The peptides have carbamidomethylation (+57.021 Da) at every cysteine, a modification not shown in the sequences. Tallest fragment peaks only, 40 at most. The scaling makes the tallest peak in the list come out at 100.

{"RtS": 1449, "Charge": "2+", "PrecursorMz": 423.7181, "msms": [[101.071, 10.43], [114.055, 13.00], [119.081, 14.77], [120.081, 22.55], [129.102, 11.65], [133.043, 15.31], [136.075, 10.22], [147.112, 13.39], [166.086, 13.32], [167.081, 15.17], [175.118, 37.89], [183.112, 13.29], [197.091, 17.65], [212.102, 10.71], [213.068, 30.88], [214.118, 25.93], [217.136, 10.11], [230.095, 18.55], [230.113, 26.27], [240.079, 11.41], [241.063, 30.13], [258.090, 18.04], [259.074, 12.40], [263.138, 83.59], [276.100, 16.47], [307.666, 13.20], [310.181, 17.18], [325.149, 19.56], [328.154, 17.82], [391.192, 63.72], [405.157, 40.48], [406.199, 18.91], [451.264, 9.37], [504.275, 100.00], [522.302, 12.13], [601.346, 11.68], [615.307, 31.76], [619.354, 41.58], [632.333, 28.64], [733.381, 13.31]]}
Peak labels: 175.118: y1; 391.192: y3; 504.275: y4; 632.333: y5; 733.381: y6; 114.055: b1; 615.307: y5-NH3; 307.666: y5-H2O++; 197.091: b2-H2O; 325.149: b3-H2O; 101.071: Q immonium
Match: [+42.0106]-ATQLSER
Certainty: near certain
PTMs: acetylation on the N-terminus | Calculated monoisotopic mass: 845.4243 Da | Share of listed intensity explained: 37% | Bond coverage: 5 of 6 | From protein: Myosin-2 essential light chain-like (LOC116290646, A0A6P8HLU3) | Residues the ladder does not order: S5-E6

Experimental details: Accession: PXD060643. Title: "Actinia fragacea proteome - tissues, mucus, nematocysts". In terms of species, the sample is from Actinia fragacea. Sample details: extract: SDT buffer protein extract, trypsin digest. The digest was prepared with trypsin. The peptide ions were fragmented by HCD; the mass spectrometer was Q Exactive HF.